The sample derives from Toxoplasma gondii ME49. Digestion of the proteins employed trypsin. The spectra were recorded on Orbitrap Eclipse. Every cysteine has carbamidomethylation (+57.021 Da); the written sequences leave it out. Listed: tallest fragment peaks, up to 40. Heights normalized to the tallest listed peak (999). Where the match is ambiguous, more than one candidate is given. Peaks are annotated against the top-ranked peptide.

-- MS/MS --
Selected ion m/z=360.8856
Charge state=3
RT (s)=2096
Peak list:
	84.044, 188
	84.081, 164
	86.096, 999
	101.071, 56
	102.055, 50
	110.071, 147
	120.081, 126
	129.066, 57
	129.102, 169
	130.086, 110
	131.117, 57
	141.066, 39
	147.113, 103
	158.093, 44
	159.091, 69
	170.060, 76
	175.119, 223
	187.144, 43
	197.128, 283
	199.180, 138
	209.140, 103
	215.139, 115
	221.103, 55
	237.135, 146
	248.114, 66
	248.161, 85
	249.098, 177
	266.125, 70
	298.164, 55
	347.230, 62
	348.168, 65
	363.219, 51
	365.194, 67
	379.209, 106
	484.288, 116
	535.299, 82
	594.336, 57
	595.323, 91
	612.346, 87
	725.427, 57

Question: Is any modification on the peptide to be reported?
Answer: None.

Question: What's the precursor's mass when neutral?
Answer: In daltons, 1079.635, from (m/z − 1.00728) × 3.

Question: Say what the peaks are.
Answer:
imm. L/I	86.096
imm. E-H2O	84.044
y1-H2O	129.102
imm. K-NH3	84.081
imm. H	110.071
internal HV	237.135
y4	484.288
a2	215.139
y1-NH3	130.086
internal LQH	379.209
y1	147.113
internal HV-CO	209.140
y5-NH3	595.323
y5	612.346
y2	248.161
internal QH	266.125
internal QHV	365.194
y3	347.230
y6	725.427
y5-H2O	594.336
imm. Q	101.071
y5-NH3^2	298.164
y6^2	363.219
a1	102.055

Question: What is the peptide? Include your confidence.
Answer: ELLLQHVTK, confident

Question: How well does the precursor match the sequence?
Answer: The calculated m/z comes out at 360.8852, for an error of +1.0 ppm.

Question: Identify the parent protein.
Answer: GCN1, putative (TGME49_231480, S8GK91), residues 271 to 279.